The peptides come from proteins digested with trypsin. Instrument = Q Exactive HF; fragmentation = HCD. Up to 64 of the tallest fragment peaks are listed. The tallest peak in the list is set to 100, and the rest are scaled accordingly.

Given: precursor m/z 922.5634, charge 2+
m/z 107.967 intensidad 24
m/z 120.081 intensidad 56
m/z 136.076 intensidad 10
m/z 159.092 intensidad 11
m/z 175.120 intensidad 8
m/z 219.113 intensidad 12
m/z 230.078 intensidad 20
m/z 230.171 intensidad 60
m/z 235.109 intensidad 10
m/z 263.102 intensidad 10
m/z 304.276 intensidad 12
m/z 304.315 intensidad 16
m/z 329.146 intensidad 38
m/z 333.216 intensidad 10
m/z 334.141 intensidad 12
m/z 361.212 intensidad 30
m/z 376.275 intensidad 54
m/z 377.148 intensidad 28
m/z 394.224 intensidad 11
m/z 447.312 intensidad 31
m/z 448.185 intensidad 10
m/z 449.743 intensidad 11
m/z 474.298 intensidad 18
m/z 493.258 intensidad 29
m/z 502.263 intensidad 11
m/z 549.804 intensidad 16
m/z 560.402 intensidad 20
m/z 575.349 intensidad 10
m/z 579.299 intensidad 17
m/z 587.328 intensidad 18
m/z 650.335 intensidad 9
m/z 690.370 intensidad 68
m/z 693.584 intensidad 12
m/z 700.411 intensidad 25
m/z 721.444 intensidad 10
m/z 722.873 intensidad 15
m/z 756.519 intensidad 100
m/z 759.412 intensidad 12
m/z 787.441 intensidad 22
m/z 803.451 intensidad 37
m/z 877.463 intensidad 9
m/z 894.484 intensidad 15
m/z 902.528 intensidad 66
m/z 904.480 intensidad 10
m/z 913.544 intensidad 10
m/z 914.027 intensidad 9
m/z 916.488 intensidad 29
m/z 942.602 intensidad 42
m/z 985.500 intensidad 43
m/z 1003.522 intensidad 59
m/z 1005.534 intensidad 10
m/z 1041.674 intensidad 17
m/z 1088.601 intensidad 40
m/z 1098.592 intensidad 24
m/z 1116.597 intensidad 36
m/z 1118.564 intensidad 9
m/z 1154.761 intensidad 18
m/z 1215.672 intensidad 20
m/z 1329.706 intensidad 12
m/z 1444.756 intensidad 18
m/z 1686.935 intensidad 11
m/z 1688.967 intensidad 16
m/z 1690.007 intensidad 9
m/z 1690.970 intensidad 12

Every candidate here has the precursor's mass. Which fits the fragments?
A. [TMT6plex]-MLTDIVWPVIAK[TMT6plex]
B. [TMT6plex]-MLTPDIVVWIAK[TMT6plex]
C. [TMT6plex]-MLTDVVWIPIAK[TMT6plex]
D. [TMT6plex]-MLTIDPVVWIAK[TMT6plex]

A, namely [TMT6plex]-MLTDIVWPVIAK[TMT6plex]. Matched b and y ions: 14 for A, 6 for B, 8 for C and 8 for D.

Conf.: very high, 99%
Ions assigned: 159.092 immonium W; 230.171 whole tag; 333.216 a1; 361.212 b1; 376.275 y1; 447.312 y2; 474.298 b2; 560.402 y3; 575.349 b3; 690.370 b4; 756.519 y5; 803.451 b5; 902.528 b6; 913.544 prec-H2O^2; 942.602 y6; 1041.674 y7; 1088.601 b7; 1154.761 y8